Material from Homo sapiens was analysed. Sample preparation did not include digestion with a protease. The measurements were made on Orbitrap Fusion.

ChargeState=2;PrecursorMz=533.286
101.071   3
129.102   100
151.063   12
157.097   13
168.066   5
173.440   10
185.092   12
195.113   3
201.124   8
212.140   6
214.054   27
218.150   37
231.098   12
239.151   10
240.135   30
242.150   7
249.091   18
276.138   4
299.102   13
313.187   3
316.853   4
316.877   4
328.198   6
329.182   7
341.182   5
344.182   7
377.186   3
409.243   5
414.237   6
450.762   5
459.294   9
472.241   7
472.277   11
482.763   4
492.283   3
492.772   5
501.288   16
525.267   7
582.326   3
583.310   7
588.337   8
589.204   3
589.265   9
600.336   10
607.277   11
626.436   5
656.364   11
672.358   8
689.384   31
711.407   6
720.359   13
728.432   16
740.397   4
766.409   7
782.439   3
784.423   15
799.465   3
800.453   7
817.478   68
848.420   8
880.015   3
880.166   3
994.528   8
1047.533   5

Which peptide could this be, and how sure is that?
1. TM[Oxidation]KTELQKA | 99%

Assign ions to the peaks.
101.071 is imm(Q) | 185.092 is b2-CH4SO | 201.124 is y2-NH3 | 218.150 is y2 | 249.091 is b2 | 313.187 is b3-CH4SO | 328.198 is y3-H2O | 329.182 is y3-NH3 | 344.182 is internal TEL | 377.186 is b3 | 409.243 is y7^2 | 414.237 is b4-CH4SO | 450.762 is y8-CH4SO^2 | 459.294 is y4 | 472.241 is internal TELQ | 472.277 is internal KTEL | 482.763 is y8^2 | 501.288 is precursor-CH4SO^2 | 588.337 is y5 | 589.265 is b5-H2O | 607.277 is b5 | 656.364 is b6-CH4SO | 672.358 is y6-NH3 | 689.384 is y6 | 720.359 is b6 | 784.423 is b7-CH4SO | 799.465 is y7-H2O | 800.453 is y7-NH3 | 817.478 is y7 | 848.420 is b7

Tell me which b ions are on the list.
b2, b3, b5, b6 and b7.

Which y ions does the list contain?
y2, y4, y5, y6, y7 and y8.